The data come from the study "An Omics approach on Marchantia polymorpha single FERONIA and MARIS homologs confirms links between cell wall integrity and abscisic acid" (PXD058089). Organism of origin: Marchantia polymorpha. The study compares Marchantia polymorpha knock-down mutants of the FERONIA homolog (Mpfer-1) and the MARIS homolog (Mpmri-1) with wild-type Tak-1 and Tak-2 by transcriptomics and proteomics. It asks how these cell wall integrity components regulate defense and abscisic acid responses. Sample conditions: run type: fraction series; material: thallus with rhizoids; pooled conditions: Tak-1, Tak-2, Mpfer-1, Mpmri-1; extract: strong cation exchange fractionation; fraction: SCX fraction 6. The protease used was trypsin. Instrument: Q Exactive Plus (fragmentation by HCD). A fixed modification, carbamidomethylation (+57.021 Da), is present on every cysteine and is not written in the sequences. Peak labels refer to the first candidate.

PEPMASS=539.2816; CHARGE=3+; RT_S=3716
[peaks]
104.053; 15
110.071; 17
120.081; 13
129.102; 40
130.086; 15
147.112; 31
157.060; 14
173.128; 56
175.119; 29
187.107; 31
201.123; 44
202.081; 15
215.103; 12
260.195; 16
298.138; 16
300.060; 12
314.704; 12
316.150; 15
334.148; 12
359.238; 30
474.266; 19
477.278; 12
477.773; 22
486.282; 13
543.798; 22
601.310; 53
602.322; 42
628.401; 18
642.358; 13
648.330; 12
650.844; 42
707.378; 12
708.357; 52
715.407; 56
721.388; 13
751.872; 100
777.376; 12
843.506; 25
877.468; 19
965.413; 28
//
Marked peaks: 175.119 -> y1; 359.238 -> y3; 474.266 -> y4; 602.322 -> y5; 715.407 -> y6; 843.506 -> y7; 486.282 -> y8(2+); 543.798 -> y9(2+); 601.310 -> y10(2+); 650.844 -> y11(2+); 708.357 -> y12(2+); 751.872 -> y13(2+); 201.123 -> b2; 316.150 -> b3; 477.278 -> y8-18(2+); 477.773 -> y8-17(2+); 298.138 -> b3-18; 173.128 -> a2; 187.107 -> int. DV-28; 215.103 -> int. DV
Proposed sequence: LSDVDDQKLQDALR
Probability correct: 99%
Mods: none | Elemental formula: C67H114N20O26 | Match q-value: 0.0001 | Neutral mass: 1614.823 Da